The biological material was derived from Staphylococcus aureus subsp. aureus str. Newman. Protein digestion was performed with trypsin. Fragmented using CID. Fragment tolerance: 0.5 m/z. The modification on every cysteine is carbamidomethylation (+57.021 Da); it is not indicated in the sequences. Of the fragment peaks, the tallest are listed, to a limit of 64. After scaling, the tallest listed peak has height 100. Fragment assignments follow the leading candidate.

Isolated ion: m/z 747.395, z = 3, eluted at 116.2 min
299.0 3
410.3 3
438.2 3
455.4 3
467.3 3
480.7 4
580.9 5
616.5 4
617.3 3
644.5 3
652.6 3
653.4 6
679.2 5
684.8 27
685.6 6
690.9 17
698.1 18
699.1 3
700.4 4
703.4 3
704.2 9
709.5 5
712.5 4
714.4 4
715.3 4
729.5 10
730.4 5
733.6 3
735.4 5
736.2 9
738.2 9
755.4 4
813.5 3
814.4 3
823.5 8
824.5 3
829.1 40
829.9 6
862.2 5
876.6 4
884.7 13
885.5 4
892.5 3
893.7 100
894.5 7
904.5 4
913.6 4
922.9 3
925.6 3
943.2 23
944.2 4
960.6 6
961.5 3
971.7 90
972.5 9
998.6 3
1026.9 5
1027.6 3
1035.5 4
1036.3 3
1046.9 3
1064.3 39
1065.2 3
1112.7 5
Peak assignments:
893.7 → y15^2
971.7 → y17^2
829.1 → y14^2
1064.3 → y19^2
684.8 → y18-H2O^3
943.2 → y16^2
698.1 → y12^2
690.9 → y18^3
884.7 → y15-H2O^2
736.2 → b14-H2O^2 or b14-NH3^2
823.5 → y7
960.6 → y8
653.4 → y5
580.9 → y10^2
616.5 → y11^2
755.4 → y13^2
299.0 → b3
922.9 → b17^2
455.4 → b5
467.3 → y4
824.5 → y7+i
961.5 → y8+i
Top hit: IGQGVEFDYATVHAVWAIQK[Label:13C(6)15N(2)], probability 90%
Modifications: a heavy SILAC label on K20; Chemical formula: C98[13C]6H154N24[15N]2O29; Theoretical neutral mass: 2239.1517 Da; Intensity explained: 69%; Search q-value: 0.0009; Source protein: Carbamoyl phosphate synthase large chain (carB, A6QGA4); Location: 564-583; Organism: Staphylococcus aureus; Residues whose order the peaks leave open: T11-V12, A14-V15, I18-K20